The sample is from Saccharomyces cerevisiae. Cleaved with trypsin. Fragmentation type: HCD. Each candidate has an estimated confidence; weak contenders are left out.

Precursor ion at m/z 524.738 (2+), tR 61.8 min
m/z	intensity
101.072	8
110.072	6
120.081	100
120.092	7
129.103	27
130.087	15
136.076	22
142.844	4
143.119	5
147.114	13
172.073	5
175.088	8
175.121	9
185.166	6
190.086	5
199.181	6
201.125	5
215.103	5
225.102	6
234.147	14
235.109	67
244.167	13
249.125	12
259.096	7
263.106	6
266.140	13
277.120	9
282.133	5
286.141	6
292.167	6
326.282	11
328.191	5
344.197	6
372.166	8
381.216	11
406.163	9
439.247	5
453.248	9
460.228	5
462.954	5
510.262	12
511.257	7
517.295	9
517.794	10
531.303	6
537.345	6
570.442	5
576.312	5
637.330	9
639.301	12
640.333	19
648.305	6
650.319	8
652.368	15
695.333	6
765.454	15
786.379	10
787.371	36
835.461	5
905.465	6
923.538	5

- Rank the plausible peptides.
  DFFEEFSK
Confidence: 99%

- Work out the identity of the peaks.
  m/z 120.08: imm. F
m/z 129.10: y1-H2O
m/z 130.09: y1-NH3
m/z 147.11: y1
m/z 234.15: y2
m/z 235.11: a2
m/z 263.11: b2
m/z 381.22: y3
m/z 406.16: internal FEE
m/z 510.26: y4
m/z 639.30: y5
m/z 786.38: y6

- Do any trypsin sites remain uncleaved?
  No missed sites.